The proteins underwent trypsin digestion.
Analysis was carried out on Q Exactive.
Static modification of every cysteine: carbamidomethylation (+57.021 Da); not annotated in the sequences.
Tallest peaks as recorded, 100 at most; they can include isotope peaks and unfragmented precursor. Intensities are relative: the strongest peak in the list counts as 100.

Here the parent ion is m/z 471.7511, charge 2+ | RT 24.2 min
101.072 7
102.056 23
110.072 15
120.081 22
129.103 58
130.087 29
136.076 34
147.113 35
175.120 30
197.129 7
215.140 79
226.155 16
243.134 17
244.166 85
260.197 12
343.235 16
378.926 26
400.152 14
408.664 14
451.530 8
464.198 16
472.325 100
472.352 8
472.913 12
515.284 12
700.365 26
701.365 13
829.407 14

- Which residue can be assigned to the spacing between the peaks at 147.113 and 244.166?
  It works out to 97.053, which fits proline (P) (residue mass 97.053).

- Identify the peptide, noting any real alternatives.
  LEGQGDVPK
P(correct): 0.99

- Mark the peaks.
  244.166 -> y2, 215.140 -> a2, 129.103 -> y1-18, 147.113 -> y1, 130.087 -> y1-17, 700.365 -> y7, 102.056 -> Imm-E, 243.134 -> b2, 343.235 -> y3, 226.155 -> y2-18, 829.407 -> y8, 701.365 -> y7 M+1, 515.284 -> y5, 101.072 -> Imm-Q, 197.129 -> internal-VP